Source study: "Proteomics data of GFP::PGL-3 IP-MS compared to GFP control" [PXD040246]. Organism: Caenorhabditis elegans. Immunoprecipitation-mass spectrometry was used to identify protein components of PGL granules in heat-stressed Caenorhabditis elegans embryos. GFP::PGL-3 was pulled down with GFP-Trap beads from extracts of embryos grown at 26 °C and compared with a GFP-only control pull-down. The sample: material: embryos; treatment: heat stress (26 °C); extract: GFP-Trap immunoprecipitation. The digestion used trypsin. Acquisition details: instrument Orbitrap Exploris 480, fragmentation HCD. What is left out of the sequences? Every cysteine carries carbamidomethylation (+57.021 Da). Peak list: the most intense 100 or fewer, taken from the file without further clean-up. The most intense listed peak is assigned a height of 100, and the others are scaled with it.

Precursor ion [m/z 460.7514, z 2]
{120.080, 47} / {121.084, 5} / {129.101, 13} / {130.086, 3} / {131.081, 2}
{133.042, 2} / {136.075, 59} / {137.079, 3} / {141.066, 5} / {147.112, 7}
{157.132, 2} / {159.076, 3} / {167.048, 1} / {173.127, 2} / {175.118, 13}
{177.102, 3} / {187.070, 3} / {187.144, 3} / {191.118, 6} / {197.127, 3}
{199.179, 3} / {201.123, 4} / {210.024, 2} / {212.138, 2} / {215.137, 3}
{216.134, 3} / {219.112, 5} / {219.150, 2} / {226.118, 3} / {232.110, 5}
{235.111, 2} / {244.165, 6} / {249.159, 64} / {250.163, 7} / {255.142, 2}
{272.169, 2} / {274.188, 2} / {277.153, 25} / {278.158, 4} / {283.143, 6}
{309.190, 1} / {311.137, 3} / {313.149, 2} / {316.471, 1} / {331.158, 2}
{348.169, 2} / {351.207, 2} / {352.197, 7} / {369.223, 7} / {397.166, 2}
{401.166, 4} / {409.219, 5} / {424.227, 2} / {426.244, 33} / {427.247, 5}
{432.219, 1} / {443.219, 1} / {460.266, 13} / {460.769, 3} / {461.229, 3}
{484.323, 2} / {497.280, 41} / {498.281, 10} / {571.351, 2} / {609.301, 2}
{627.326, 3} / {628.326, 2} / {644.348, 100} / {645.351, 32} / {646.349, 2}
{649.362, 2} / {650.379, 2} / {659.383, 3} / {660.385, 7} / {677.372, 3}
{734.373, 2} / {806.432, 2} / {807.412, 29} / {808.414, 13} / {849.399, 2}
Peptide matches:
1) IYFAGPPR, almost certain, 99%
Modifications: none | Calculated mass: 919.4916 Da | Error: -3.6 ppm | Explained intensity: 78% | Bond coverage: 7 of 7 | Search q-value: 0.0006 | Protein's organism: Caenorhabditis elegans
Peak assignments:
120.080  imm F
121.084  imm F iso1
136.075  imm Y
137.079  imm Y iso1
175.118  y1
191.118  int. FA-CO
219.112  int. FA
226.118  int. AGP
249.159  a2
250.163  a2 iso1
255.142  y2-NH3
272.169  y2
277.153  b2
278.158  b2 iso1
283.143  int. YF-CO
311.137  int. YF
352.197  y3-NH3
369.223  y3
409.219  y4-NH3
426.244  y4
427.247  y4 iso1
497.280  y5
498.281  y5 iso1
627.326  y6-NH3
628.326  y6-NH3 iso1
644.348  y6
645.351  y6 iso1
646.349  y6 iso2
807.412  y7
808.414  y7 iso1